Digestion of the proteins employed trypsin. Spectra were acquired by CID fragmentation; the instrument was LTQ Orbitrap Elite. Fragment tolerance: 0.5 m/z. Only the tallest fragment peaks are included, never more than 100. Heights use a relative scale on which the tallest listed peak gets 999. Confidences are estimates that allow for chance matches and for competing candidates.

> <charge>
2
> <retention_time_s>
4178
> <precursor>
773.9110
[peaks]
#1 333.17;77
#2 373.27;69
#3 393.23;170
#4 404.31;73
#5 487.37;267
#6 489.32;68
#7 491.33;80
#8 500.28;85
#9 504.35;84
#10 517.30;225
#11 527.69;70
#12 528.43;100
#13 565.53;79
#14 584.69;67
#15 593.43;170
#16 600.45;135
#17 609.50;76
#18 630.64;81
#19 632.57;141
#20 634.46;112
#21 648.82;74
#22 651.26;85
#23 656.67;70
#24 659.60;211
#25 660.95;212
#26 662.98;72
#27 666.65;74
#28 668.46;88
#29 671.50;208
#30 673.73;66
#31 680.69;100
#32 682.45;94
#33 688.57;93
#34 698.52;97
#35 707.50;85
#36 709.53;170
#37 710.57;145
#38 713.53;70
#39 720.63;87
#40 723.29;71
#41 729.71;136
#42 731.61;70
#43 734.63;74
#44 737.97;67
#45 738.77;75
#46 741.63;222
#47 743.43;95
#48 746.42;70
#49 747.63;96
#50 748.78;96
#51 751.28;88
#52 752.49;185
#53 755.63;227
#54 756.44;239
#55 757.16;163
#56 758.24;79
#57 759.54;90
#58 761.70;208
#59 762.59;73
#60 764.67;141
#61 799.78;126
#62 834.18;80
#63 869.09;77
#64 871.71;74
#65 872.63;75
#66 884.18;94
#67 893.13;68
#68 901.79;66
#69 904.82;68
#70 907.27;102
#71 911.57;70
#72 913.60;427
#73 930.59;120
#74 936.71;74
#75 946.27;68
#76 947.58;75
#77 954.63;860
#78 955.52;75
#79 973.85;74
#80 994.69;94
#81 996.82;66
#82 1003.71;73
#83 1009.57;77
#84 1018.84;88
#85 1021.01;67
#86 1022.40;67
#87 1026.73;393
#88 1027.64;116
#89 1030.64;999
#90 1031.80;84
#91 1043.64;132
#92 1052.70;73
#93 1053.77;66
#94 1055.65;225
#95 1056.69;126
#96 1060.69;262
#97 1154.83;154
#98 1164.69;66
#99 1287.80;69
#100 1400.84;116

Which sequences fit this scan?
NDYQLNQALNLLK
Chance of being right: 0.99
Alternative assignments: -

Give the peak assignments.
913.60: y8
1026.73: y9
487.37: y4
1060.69: b9
659.60: y11++
671.50: y6
393.23: b3
1154.83: y10
600.45: y5
1043.64: b9-NH3
1027.64: y9 M+1
1400.84: b12
634.46: b5
947.58: b8
1287.80: b11
373.27: y3

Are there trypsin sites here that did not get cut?
Zero missed sites.